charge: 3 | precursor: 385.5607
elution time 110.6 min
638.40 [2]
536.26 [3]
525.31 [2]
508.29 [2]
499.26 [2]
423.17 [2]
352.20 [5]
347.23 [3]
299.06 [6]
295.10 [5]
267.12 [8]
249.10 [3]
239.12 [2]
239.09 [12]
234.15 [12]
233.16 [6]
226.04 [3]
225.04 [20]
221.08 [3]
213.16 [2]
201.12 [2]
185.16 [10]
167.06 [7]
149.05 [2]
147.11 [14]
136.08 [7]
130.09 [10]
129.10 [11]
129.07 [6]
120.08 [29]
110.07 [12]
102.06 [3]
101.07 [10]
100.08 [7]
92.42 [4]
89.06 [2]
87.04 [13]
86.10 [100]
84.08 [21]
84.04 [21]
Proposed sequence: QQLFLQHIK (0.90)
PTMs: none
Elemental formula: C54H87N15O13
Calculated monoisotopic mass: 1153.6608 Da
Matched intensity: 62%
Backbone bonds with an ion: 3 of 8
Observed mass: 1153.660 Da
Ion assignments: imm L/I = 86.10 | imm F = 120.08 | imm K-NH3 = 84.08 | imm Q-NH3 = 84.04 | y1 = 147.11 | imm H = 110.07 | y1-H2O = 129.10 | a1 = 101.07 | y1-NH3 = 130.09 | b3-H2O = 352.20 | y5 = 638.40 | y4-NH3 = 508.29 | y4 = 525.31 | b2-H2O = 239.12 | b4-H2O = 499.26

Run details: The sample: organism: Helicobacter pylori. The protease here was trypsin.